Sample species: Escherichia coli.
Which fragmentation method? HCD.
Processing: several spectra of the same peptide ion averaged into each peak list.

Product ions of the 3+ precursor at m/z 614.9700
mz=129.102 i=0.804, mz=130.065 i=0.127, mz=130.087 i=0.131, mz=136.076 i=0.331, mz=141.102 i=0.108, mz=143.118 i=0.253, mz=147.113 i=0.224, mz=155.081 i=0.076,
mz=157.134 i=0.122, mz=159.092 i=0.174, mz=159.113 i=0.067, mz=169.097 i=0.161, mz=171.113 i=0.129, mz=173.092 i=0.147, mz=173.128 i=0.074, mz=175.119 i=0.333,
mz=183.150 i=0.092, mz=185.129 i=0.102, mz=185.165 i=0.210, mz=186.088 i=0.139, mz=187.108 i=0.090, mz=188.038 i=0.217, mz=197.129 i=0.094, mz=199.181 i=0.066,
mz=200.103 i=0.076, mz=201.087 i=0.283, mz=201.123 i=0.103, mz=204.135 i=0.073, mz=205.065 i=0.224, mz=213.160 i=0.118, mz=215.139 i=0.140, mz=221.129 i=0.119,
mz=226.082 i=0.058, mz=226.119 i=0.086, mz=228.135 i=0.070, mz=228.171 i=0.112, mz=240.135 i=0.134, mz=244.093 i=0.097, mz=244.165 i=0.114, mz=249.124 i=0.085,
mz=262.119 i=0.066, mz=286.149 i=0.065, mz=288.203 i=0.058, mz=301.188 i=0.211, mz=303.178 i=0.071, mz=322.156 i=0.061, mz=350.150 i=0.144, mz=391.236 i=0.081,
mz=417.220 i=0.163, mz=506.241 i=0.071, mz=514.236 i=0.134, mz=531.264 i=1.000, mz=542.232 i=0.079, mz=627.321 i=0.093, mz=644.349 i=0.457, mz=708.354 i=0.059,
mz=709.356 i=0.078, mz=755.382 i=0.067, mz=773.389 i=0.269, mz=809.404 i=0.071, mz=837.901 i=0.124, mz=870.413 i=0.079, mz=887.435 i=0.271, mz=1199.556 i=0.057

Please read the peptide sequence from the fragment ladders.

Precursor: m/z 614.9700; charge: 3+; neutral mass: 1841.888 Da.

y-ion series, C-terminus onward, starting at 19.018 (water plus a proton):
y1 175.119: +156.101 = R
y2 303.178: +128.059 = Q
y3 417.220: +114.042 = N
y4 531.264: +114.044 = N
y5 644.349: +113.085 = L/I
y6 773.389: +129.040 = E
y7 887.435: +114.046 = N
Gap from the last y ion to MH+: 955.46 = residues left unassigned

Take a proton (1.007) as the start and read the b series from the N-terminus:
b2 228.171: +227.164 = possibly K + V
b3 391.236: +163.065 = Y
b5 708.354: +317.118 = possibly M + W
b6 809.404: +101.050 = T
b? 1199.556: +390.152 = residues left unassigned

Given the precursor mass, the b ion at 809.404 and the y ion at 887.435 break bonds that are 147.06 apart: F

Reading, N- to C-terminus: [gap 227.164]Y[gap 317.118]TFNELNNQR (unresolved stretches are given as masses). I and L are not distinguished.

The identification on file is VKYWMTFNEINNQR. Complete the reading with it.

- VK: calculated 227.163, observed 227.164
- WM: calculated 317.120, observed 317.118
Total: 1841.888 Da calculated, 1841.888 Da from the precursor.

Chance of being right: 98%
Peaks accounted for: y4 531.26; y5 644.35; y1 175.12; imm. Y 136.08; y7 887.44; y6 773.39; imm. W 159.09; y3 417.22; y4-NH3 514.24; b2 228.17; y5-NH3 627.32; b3 391.24; y7-NH3 870.41; b6 809.40; y2 303.18; y6-H2O 755.38; y2-NH3 286.15; b5 708.35; b9 1199.56